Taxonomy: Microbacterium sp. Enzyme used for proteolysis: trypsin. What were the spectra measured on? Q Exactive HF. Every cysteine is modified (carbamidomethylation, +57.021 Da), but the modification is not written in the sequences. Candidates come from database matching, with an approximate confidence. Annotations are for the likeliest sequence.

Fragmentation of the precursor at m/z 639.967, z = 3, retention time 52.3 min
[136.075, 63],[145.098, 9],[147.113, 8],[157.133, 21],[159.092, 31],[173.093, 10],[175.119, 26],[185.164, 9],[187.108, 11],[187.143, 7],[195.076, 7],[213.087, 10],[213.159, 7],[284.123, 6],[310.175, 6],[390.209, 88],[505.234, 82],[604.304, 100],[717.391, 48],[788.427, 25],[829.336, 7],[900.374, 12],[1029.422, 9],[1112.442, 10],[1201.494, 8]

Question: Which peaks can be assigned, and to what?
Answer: 175.119 (y1 +R), 390.209 (y4 +GAS), 505.234 (y5 +D), 604.304 (y6 +V), 717.391 (y7 +I), 788.427 (y8 +A), 829.336 (b7), 900.374 (b8 +A), 1029.422 (b9 +E), 1201.494 (b11 +TA), 1112.442 (b10-H2O), 145.098 (int(TA-CO)), 173.093 (int(TA)), 185.164 (int(IV-CO)), 213.159 (int(IV)), 136.075 (imm(Y))

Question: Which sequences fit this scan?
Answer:
* DGYKYSDAETAIVDGASR [near certain]